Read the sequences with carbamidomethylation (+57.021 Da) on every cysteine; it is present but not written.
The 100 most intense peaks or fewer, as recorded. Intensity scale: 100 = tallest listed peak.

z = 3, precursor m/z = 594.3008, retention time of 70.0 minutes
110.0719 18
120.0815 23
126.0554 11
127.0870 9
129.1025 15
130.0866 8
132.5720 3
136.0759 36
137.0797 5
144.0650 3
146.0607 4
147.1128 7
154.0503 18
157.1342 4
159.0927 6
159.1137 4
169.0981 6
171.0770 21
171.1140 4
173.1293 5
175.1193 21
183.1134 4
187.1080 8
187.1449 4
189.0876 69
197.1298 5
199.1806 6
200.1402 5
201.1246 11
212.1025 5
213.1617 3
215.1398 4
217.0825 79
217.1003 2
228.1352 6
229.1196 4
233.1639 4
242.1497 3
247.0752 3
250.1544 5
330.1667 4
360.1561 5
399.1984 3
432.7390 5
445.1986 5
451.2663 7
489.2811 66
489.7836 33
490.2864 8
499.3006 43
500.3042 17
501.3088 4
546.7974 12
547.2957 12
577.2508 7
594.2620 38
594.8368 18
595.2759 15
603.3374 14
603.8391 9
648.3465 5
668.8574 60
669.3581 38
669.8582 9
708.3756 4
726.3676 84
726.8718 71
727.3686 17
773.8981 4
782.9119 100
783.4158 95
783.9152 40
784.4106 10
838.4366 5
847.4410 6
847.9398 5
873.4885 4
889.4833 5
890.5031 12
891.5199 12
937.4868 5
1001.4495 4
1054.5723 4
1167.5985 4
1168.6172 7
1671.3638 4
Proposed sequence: SELDMLDIRQEYLR, high
Chemical formula: C76H125N21O26S; Calculated monoisotopic mass: 1779.8825 Da; Precursor mass error: -1.1 ppm; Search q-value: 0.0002; Protein: Annexin (anxa11b, A0A8M1PC84); Protein's organism: Danio rerio; Residues the ladder does not order: Q10-E11, Y12-L13
Labelled peaks: 782.91 (y12(2+)), 783.42 (y12(2+) iso1), 726.37 (y11(2+)), 217.08 (b2), 726.87 (y11(2+) iso1), 189.09 (a2), 489.28 (y7(2+)), 668.86 (y10(2+)), 783.92 (y12(2+) iso2), 669.36 (y10(2+) iso1), 136.08 (Y immonium), 489.78 (y7(2+) iso1), 175.12 (y1), 727.37 (y11(2+) iso2), 603.34 (y9(2+)), 547.30 (y8(2+) iso1), 546.80 (y8(2+)), 201.12 (internal LD-28), 784.41 (y12(2+) iso3), 669.86 (y10(2+) iso2), 603.84 (y9(2+) iso1), 490.29 (y7(2+) iso2), 451.27 (y3), 847.44 (y13(2+)), 137.08 (Y immonium iso1), 432.74 (y6(2+)), 838.44 (y13-18(2+)), 847.94 (y13(2+) iso1), 445.20 (b4), 229.12 (internal LD), 708.38 (y5), 330.17 (b3), 247.08 (internal DM)

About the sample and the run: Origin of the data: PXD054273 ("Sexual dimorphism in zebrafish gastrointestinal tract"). The material is from Danio rerio. Experimental condition: material: gastrointestinal tract. Proteins were cut into peptides with trypsin. Precursors were fragmented using HCD; instrument: Q Exactive HF.